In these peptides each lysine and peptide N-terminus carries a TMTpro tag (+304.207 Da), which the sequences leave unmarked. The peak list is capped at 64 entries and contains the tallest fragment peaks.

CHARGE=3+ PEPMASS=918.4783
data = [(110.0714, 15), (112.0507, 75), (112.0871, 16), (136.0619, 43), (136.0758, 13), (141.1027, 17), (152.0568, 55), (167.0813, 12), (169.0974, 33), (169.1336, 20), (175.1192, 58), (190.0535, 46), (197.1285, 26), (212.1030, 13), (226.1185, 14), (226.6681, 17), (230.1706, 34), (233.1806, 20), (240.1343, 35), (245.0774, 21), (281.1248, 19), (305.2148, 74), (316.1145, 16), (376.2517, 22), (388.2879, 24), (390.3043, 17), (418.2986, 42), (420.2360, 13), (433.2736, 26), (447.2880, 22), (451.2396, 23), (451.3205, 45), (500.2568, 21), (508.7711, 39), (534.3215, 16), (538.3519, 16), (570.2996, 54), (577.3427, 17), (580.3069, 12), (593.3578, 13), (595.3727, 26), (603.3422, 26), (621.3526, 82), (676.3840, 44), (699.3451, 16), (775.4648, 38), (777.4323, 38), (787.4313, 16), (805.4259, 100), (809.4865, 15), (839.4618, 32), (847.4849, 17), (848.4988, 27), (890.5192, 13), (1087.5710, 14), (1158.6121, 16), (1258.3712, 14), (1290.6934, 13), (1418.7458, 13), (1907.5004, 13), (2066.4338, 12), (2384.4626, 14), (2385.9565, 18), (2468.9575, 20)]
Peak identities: y1 at 451.3205 | y2 at 538.3519 | y3 at 595.3727 | y5 at 839.4618 | y5^2+ at 420.2360 | b1 at 376.2517 | b2 at 447.2880 | b3 at 534.3215 | b4 at 621.3526 | b9 at 1087.5710 | b10 at 1158.6121 | y5-CH4SO at 775.4648 | y12-CH4SO at 1418.7458 | b4-H2O at 603.3422 | b6-H2O at 787.4313 | a4 at 593.3578 | internal PAA at 240.1343 | cleaved tag at 305.2148
First choice: AASSPSNPAALPVASDSSPM[+15.9949]GSK
Match confidence: 0.99
Mods: oxidation on M20
Chemical formula: C104[13C]14H195N27[15N]4O41S
Monoisotopic mass: 2752.4199 Da
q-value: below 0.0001
Species: Homo sapiens
Observed mass: 2752.413 Da
Order taken from the database: P5-A9, L11-S18, P19-M20

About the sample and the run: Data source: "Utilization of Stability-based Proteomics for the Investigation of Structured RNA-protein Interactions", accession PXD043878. Species of origin: Homo sapiens. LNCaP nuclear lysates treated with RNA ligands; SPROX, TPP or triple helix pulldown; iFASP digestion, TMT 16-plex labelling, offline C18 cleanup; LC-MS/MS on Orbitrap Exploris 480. Conditions of this sample: strain: LNCaP; material: nuclear lysate. Proteins were subjected to digestion with trypsin. Instrument: Orbitrap Exploris 480 (fragmentation by HCD).